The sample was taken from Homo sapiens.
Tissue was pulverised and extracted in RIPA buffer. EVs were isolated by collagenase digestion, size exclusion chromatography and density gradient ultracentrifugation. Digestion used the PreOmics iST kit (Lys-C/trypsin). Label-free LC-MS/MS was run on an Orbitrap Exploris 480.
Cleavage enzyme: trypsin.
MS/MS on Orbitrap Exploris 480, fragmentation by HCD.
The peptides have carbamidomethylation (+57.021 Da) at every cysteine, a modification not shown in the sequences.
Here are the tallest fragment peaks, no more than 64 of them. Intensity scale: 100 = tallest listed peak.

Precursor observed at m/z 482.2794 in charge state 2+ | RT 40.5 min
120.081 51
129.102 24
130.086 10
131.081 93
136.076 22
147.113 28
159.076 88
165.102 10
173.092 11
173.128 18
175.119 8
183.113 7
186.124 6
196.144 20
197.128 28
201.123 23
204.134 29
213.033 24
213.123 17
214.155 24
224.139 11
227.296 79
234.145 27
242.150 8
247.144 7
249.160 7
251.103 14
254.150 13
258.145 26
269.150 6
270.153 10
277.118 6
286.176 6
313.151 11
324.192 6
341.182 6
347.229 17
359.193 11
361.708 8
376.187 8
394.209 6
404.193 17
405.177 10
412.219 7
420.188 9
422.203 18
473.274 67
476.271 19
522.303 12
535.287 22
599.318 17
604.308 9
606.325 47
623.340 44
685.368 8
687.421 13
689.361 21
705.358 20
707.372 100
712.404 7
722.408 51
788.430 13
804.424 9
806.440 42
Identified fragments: y1 +K (147.113), y2 +S (234.145), y3 +I (347.229), y4 +E (476.271), y5 +F (623.340), y6 +V (722.408), y6(2+) (361.708), b2 +QI (242.150), y1-18 (129.102), y1-17 (130.086), b2-18 (224.139), b3-17 (324.192), b5-18 (599.318), b6-18 (712.404), a2 (214.155), precursor-18(2+) (473.274), int. VFE (376.187), imm(F) (120.081)
Peptide call: QIVFEISK (confidence 0.99)
Modified residues: none; Mass error: +0.6 ppm; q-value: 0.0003; From protein: Integrin alpha-11 (ITGA11, Q9UKX5); Residues: 1127-1134